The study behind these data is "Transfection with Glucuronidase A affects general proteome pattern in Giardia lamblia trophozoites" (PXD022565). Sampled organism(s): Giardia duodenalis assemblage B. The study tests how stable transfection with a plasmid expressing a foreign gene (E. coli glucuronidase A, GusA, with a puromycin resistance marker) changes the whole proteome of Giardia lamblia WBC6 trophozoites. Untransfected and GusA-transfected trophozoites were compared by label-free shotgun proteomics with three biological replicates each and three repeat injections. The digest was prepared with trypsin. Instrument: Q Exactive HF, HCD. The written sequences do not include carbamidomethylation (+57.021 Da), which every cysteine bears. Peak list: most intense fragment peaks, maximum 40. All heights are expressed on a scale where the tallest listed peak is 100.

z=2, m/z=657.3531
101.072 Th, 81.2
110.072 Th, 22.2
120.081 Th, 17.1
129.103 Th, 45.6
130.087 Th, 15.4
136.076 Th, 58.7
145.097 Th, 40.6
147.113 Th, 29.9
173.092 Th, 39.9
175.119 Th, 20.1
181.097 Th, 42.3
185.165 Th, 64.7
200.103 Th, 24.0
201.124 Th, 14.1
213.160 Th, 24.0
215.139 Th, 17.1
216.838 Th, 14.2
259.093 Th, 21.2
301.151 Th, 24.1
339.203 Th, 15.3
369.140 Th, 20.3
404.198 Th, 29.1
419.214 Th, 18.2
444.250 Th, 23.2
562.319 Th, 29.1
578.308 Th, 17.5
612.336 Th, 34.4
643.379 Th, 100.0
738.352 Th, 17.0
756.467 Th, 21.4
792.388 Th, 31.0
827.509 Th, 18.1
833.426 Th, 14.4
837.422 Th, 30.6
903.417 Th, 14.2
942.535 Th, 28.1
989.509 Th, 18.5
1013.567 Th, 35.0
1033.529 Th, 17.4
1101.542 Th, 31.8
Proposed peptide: TAQADALPLQASK (high, 90%)
Modifications: none
Molecular formula: C56H96N16O20
Precursor error: -5.3 ppm
Neutral mass: 1312.692 Da
Residues whose order the peaks leave open: T1-A2, P8-S12
Fragment assignments:
imm. Q 101.072
y1-H2O 129.103
y1-NH3 130.087
a2 145.097
y1 147.113
b2 173.092
b3 301.151
int. PLQ 339.203
y11-H2O²⁺ 562.319
y6 643.379
y7 756.467
y8 827.509
y9 942.535
y10 1013.567